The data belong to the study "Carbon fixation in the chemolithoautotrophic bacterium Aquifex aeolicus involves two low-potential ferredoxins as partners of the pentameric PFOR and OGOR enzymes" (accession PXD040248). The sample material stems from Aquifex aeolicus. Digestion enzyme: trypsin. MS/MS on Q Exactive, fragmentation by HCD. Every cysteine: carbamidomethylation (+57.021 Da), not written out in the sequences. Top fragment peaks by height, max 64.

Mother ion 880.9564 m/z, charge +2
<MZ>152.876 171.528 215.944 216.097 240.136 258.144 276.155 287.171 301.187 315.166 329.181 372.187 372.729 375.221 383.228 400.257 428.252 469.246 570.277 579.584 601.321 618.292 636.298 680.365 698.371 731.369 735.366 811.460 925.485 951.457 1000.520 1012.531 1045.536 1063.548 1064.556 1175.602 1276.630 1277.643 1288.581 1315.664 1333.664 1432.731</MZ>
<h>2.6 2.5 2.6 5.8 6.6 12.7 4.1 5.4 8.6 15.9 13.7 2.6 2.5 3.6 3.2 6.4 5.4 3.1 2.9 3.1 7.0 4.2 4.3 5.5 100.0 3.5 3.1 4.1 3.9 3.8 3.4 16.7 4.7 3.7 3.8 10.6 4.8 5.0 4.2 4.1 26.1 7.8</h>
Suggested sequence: ISGAVGTYSNIPPEVEK (confidence 0.99)
PTMs: none | Elemental formula: C78H125N19O27 | Calculated monoisotopic mass: 1759.8992 Da | Precursor mass error: -0.6 ppm | Matched intensity: 85% | Backbone bonds with an ion: 12 of 16 | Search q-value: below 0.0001 | From protein: Adenylosuccinate lyase (purB, O66856) | Position in protein: 183-199 | Taxon: Aquifex aeolicus | Precursor neutral mass: 1759.898 Da | Residues whose order the peaks leave open: I1-G3, P13-E14, E16-K17
Explained peaks: [(698.37, "y6"), (1333.66, "y12"), (1012.53, "y9"), (315.17, "int(SNI)"), (329.18, "b4"), (258.14, "b3"), (1175.60, "y10"), (301.19, "a4"), (1432.73, "y13"), (601.32, "y5"), (240.14, "b3-H2O"), (400.26, "a5"), (216.10, "int(SGA)"), (680.37, "y6-H2O"), (428.25, "b5"), (1277.64, "y11 iso1"), (1276.63, "y11"), (1045.54, "b11-H2O"), (811.46, "y7"), (1315.66, "y12-H2O"), (276.16, "y2"), (925.49, "y8"), (1064.56, "b11 iso1"), (1063.55, "b11"), (375.22, "y3"), (731.37, "b8-H2O")]